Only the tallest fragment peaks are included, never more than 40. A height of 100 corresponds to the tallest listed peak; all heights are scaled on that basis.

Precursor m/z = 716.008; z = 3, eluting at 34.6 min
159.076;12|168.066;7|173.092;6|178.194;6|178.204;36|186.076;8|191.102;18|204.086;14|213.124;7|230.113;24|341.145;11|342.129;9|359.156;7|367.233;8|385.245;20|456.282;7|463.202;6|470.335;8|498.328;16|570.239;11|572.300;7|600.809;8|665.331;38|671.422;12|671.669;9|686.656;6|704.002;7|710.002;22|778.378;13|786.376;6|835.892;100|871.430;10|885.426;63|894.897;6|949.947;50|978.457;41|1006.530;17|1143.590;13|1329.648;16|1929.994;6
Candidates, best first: {"SAFRGSSVTLHGEPEDVEGTA": "near certain"}
Molecular formula: C90H140N26O35
Backbone bonds with an ion: 10 of 20
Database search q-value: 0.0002
Protein match: Stress-response A/B barrel domain-containing protein (LOC112285172, A9SWV6)
Location: 227-247
Precursor neutral mass: 2145.002 Da
Fragment ions: 191.10 -> y2; 159.08 -> b2; 1006.53 -> b10; 1143.59 -> b11; 572.30 -> b11 2+; 600.81 -> b12 2+; 1329.65 -> b13; 665.33 -> b13 2+; 778.38 -> b15 2+; 835.89 -> b16 2+; 885.43 -> b17 2+; 949.95 -> b18 2+; 978.46 -> b19 2+; 173.09 -> y2-H2O; 230.11 -> y3-H2O; 359.16 -> y4-H2O; 710.00 -> precursor-H2O 3+; 342.13 -> int(PED); 570.24 -> int(PEDVE)

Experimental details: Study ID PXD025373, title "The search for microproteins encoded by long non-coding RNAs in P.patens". The sample analysed here came from Physcomitrium patens. Recorded for this sample: material: gametophore; extract: endogenous peptides. Data were acquired on peptides that had not been treated with a protease. Instrument used: Q Exactive HF. Fragmentation used: HCD.